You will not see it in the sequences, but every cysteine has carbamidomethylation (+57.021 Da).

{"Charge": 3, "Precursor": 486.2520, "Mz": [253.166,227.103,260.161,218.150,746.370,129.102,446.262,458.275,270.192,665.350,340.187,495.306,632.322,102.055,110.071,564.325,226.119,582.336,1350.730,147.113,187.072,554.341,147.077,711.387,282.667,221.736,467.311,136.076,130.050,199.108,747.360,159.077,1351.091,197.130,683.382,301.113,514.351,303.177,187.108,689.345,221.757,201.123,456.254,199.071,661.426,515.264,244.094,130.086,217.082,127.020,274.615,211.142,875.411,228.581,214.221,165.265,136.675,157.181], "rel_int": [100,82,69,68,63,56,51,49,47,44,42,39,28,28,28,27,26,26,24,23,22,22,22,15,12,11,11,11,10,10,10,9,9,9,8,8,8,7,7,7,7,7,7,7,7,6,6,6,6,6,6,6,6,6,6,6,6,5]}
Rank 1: LRPQSEGGGEIDAK (99%)
Modified residues: none | Theoretical neutral mass: 1455.7318 Da | Precursor error: +1.6 ppm | Intensity explained: 58% | Bonds covered: 9 of 13 | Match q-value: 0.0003 | Source protein: Endoplasmic reticulum-Golgi intermediate compartment protein (SMACR_04901, A0A8S8ZLH8) | Organism: Sordaria macrospora | Measured neutral mass: 1455.734 Da | Order not shown by the fragments: L1-R2, P3-Q4, G9-E10, I11-D12
Fragment annotation:
immonium E 102.055
y1-H2O 129.102
y1-NH3 130.086
y1 147.113
internal EG-CO 159.077
internal EG 187.072
internal SE-H2O 199.071
y2-NH3 201.123
internal SE 217.082
y2 218.150
internal PQ 226.119
internal EGG 244.094
b2-NH3 253.166
b2 270.192
b5-H2O(2+) 282.667
internal EGGG 301.113
y4 446.262
a4 467.311
b4 495.306
a5 554.341
b5-H2O 564.325
b5 582.336
y6 632.322
a6 683.382
y7 689.345
b6 711.387
y8 746.370
y9 875.411

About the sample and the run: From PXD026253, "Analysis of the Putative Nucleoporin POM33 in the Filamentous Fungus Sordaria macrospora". organism=Sordaria macrospora. The study asks which proteins interact with the putative nucleoporin POM33 in Sordaria macrospora, and whether it anchors the STRIPAK complex. TagRFP-T pulldowns from a POM33-TagRFP-T complemented deletion strain were compared with a free TagRFP-T control strain, with three biological replicates in two independent experiments, followed by label-free quantification. Sample conditions: material: mycelium; medium: biomalt maize medium (BMM), liquid; time: 3 days growth; extract: anti-TagRFP-T pulldown, in-gel tryptic digest. Proteins were digested with trypsin. Measurements were performed with Q Exactive HF as the instrument. Note that fragments of known charge are reported as if singly charged.